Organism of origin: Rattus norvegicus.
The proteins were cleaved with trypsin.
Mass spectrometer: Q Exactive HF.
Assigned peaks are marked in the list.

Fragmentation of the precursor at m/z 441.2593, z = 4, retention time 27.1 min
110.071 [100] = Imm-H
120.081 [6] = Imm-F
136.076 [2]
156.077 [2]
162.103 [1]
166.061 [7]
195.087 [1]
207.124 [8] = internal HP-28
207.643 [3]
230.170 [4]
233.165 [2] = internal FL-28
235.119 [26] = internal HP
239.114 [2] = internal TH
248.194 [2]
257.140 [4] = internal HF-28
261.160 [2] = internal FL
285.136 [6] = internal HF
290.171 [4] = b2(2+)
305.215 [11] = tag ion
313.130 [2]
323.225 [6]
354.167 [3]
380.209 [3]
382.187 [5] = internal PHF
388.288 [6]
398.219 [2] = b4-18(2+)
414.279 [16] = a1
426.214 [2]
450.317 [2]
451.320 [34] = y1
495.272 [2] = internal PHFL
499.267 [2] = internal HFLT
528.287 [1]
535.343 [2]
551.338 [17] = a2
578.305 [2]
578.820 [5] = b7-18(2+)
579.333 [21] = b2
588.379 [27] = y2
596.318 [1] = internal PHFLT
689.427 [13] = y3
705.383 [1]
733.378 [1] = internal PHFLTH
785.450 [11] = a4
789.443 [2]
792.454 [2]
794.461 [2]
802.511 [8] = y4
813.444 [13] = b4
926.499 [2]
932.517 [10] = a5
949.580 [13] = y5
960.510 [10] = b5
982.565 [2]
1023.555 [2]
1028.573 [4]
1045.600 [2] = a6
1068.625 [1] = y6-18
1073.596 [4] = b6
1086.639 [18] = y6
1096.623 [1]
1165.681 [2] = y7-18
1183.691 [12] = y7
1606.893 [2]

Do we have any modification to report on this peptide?
Yes, list a TMTpro tag on the N-terminus and a TMTpro tag on K9.

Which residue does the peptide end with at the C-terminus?
Residue: lysine (K).

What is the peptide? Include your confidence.
[+304.2071]-HHPHFLTHK[+304.2071], 99%

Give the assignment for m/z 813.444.
Ion b4 is the peak at m/z 813.444: the first 4 residues (HHPH), charge 1+.

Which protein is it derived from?
Unconventional myosin-Ic (Myo1c, Q63355), residues 500 to 508.